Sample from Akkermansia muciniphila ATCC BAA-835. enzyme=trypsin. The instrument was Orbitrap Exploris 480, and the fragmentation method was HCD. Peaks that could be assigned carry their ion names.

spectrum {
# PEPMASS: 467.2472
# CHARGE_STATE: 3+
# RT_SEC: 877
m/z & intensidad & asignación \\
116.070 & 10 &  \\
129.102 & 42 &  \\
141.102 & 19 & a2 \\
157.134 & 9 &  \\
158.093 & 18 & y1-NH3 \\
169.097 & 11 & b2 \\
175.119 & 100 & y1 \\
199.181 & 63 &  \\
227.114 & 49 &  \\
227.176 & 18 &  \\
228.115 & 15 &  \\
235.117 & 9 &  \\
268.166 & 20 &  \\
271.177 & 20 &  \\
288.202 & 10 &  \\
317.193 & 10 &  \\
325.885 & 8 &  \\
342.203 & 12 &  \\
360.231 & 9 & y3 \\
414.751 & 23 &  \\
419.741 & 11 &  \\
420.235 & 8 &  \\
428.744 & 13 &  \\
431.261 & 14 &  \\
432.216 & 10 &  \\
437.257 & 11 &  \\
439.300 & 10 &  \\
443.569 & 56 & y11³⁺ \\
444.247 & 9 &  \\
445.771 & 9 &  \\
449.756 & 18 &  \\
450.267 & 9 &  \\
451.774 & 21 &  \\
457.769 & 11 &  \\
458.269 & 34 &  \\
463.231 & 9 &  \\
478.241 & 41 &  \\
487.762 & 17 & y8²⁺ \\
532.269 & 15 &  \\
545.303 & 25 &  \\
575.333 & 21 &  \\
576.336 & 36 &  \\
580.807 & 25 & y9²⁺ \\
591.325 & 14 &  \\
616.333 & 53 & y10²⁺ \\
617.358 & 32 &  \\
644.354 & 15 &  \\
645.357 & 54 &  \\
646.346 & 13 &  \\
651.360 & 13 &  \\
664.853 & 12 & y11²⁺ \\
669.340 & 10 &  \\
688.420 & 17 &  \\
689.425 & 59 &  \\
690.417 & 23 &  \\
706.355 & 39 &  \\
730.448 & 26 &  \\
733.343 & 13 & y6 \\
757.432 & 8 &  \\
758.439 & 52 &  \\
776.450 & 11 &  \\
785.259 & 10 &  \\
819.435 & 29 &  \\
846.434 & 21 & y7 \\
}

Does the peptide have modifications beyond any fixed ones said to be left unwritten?
None.

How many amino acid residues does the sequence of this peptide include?
Number of residues: 12.

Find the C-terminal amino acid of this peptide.
It is arginine (R).

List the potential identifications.
APAWKLEEDGKR
P(correct): 0.90